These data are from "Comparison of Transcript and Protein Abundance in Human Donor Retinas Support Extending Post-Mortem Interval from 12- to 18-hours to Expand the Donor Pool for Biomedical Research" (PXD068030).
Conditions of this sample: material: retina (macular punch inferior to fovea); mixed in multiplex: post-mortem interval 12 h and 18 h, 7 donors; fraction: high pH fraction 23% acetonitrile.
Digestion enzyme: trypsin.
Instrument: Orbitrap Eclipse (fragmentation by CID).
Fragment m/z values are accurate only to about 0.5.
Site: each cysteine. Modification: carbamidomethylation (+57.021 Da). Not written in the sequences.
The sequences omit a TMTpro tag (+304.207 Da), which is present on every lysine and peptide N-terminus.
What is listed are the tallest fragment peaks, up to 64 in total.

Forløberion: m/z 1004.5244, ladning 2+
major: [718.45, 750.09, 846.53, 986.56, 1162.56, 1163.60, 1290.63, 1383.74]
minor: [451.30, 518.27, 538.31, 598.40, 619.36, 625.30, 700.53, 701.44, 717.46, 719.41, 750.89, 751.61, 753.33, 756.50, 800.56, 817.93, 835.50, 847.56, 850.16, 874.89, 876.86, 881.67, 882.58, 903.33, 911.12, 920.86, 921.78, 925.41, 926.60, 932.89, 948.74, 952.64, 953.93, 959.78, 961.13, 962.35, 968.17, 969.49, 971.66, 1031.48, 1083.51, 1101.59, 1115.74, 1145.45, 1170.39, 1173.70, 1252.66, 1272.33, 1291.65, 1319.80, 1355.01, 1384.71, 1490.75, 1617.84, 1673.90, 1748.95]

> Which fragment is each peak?
538.31 (y4) | 625.30 (y5 +S) | 835.50 (y7 +PI) | 1162.56 (y10 +PDD) | 1290.63 (y11 +Q) | 1490.75 (y13 +TV) | 518.27 (b2 +NV) | 619.36 (b3 +T) | 718.45 (b4 +V) | 846.53 (b5 +Q) | 1173.70 (b8 +PDD) | 1383.74 (b10 +PI) | 1617.84 (b12 +SF) | 1748.95 (b13 +M) | 1145.45 (y10-NH3) | 700.53 (b4-H2O) | 701.44 (b4-NH3) | 1252.66 (b9-H2O) | 719.41 (b4 iso1) | 847.56 (b5 iso1) | 1163.60 (y10 iso1) | 1291.65 (y11 iso1) | 1384.71 (b10 iso1)

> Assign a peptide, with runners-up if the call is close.
NVTVQPDDPISFMQL - 0.99

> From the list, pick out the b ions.
b2, b3, b4, b5, b8, b10, b12 and b13.